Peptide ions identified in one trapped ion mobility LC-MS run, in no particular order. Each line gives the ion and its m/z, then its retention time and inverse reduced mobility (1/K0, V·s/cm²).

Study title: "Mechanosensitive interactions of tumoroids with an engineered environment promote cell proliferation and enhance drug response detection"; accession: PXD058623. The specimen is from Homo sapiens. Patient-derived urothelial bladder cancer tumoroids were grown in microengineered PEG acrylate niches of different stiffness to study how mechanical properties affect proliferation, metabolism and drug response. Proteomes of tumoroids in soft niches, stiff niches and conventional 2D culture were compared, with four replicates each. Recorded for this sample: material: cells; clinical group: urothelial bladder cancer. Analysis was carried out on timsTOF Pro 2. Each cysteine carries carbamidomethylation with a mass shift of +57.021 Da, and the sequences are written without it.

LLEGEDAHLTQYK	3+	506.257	17.7	0.807
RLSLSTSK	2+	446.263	8.7	0.787
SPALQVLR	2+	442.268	20.7	0.781
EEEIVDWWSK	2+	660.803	34.5	0.896
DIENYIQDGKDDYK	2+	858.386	21.8	1.052
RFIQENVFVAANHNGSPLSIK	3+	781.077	28.9	1.038
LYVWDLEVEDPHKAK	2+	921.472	30.4	1.159
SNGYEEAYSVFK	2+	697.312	27.2	0.943
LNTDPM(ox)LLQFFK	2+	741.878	39.3	0.996
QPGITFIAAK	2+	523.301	24.8	0.820
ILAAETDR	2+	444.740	10.1	0.782
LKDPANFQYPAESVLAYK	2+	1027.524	31.4	1.154
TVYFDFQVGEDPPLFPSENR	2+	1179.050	41.0	1.231
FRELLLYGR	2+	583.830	25.9	0.907
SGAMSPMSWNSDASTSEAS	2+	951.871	28.3	1.083
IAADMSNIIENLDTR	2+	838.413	36.3	1.048
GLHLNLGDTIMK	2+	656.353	29.6	0.980
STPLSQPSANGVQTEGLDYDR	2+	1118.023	22.3	1.172
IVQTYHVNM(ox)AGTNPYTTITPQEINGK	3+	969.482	24.3	1.007
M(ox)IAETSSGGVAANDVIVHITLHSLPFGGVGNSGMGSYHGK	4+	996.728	37.0	1.139
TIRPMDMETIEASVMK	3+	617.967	33.6	0.884
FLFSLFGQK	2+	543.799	41.1	0.843
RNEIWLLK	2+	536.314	26.7	0.841
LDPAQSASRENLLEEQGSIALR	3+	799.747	29.0	0.936
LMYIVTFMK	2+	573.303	38.3	0.880